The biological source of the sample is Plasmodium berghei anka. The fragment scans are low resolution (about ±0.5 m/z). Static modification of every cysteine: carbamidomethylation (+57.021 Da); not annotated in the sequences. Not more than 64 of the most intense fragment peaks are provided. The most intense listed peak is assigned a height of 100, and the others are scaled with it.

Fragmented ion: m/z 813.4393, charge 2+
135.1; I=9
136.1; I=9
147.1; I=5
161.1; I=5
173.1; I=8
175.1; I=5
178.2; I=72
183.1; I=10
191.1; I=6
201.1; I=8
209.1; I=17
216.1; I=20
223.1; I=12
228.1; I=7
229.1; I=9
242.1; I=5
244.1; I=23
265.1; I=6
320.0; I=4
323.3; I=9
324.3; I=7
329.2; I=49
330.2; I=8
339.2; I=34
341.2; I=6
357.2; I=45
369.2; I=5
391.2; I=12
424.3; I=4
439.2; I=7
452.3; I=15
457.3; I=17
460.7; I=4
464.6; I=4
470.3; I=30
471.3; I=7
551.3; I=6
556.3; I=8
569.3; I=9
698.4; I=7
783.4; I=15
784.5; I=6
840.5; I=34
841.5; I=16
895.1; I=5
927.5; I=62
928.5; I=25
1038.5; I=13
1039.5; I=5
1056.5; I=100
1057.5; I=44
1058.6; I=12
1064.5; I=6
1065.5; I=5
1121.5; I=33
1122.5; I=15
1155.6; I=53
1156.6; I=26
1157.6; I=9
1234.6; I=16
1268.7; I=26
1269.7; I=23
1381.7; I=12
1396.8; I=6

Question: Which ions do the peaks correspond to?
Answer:
  147.1 y1
  329.2 a3
  339.2 b3-H2O
  357.2 b3
  452.3 b4-H2O
  457.3 b8-H3PO4^2
  470.3 b4
  471.3 b4 13C
  1155.6 b10-H3PO4
  1268.7 b11-H3PO4
  1381.7 b12-H3PO4

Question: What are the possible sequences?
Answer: KIDIM(ox)LNS(ph)EIIIK
Match confidence: near certain, 98%

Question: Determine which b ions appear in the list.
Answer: b3 and b4.

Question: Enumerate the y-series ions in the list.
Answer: y1.